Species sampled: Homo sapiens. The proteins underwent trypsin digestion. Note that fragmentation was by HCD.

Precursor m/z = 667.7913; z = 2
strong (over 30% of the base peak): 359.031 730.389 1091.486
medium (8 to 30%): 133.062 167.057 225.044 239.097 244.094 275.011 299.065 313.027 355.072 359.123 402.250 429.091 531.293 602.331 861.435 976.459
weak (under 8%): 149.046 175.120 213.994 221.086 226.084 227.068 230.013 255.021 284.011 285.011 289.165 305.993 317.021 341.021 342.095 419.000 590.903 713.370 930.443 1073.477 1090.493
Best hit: DQDN(deam)MQAELNR (firm)
Monoisotopic mass: 1333.5568 Da; Mass error: +8.4 ppm; Explained intensity: 44%; Neutral mass: 1333.568 Da; Residues the ladder does not order: D1-Q2
Matched peaks:
mz,ion
175.120,y1
289.165,y2
402.250,y3
531.293,y4
602.331,y5
730.389,y6
861.435,y7
976.459,y8
1091.486,y9
244.094,b2
359.123,b3
713.370,y6-NH3
1073.477,y9-H2O
226.084,b2-H2O
227.068,b2-NH3
342.095,b3-NH3